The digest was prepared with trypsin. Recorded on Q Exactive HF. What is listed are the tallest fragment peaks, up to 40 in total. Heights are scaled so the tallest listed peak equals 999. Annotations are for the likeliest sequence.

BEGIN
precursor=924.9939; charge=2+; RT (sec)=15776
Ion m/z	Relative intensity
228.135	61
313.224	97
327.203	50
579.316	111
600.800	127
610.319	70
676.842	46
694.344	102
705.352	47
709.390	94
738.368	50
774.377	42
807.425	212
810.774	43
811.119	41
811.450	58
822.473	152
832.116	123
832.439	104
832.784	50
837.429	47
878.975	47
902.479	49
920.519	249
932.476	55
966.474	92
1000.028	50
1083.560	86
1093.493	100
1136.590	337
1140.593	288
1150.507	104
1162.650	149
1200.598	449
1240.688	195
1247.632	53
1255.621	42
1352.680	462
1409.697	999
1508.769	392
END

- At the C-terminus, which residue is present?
  Lysine (K).

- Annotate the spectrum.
  579.316: y5, 694.344: y6 +D, 807.425: y7 +L, 920.519: y8 +I, 1140.593: y10 +GY, 1255.621: y11 +D, 1352.680: y12 +P, 676.842: y12(2+), 1409.697: y13 +G, 705.352: y13(2+), 1508.769: y14 +V, 228.135: b3 +IGG, 709.390: b8, 327.203: GGIV internal

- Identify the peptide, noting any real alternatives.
  IGGIVGPDGYILDFGDIK
Confidence in the match: very strong, 99%
Next best: n/a

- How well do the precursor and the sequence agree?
  The mass error is +3.4 ppm, as the calculated m/z is 924.9907.

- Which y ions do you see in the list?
  y5, y6, y7, y8, y10, y11, y12, y13 and y14.

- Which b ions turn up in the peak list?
  b3 and b8.